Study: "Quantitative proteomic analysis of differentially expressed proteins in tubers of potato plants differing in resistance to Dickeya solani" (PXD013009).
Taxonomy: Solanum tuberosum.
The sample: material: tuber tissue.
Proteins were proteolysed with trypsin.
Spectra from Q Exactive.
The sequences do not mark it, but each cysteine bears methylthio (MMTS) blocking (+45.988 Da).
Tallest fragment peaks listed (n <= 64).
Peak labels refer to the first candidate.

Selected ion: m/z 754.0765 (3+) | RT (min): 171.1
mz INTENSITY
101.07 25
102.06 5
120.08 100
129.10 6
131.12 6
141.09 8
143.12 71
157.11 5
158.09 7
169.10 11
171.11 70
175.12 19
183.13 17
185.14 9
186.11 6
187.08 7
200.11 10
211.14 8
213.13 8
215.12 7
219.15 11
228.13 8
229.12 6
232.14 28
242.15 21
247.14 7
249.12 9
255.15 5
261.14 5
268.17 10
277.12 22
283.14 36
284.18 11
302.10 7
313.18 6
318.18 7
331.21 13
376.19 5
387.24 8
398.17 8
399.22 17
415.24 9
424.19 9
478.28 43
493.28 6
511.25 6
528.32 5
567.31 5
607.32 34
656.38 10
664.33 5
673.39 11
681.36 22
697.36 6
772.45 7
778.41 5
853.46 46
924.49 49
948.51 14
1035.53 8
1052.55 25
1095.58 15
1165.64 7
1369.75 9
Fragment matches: 120.08 [F immonium], 143.12 [a2], 171.11 [b2], 924.49 [y8], 853.46 [y7], 478.28 [y4], 283.14 [PAN internal], 607.32 [y5], 232.14 [y2], 101.07 [Q immonium], 1052.55 [y9], 681.36 [b7], 277.12 [FE internal], 242.15 [LQ internal], 175.12 [y1], 1095.58 [b11], 948.51 [b10], 331.21 [y3], 219.15 [VF-CO internal], 656.38 [PLGFLQ internal], 268.17 [PLG internal], 415.24 [PLGF internal], 424.19 [FEF internal], 249.12 [FE-CO internal], 398.17 [DPAN internal], 1035.53 [y9-NH3], 215.12 [y2-NH3], 318.18 [LGF internal], 247.14 [VF internal], 158.09 [y1-NH3], 1165.64 [y10], 493.28 [PANPL internal], 229.12 [LD internal], 376.19 [VFE internal], 567.31 [b6], 778.41 [b8], 157.11 [y1-H2O], 664.33 [b7-NH3], 528.32 [PLGFL internal]
Hits:
  AVLDPANPLGFLQAVFEFVGR, 99%
Molecular formula: C107H162N26O28
Theoretical neutral mass: 2259.2052 Da
Bond coverage: 14 of 20
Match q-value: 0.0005
Protein match: CS domain-containing protein (KY290_018336, A0ABQ7VFZ1)
Location: 28-48
Precursor neutral mass: 2259.208 Da
Residues the ladder does not order: A1-V2, L3-A6, L9-G10, V15-F16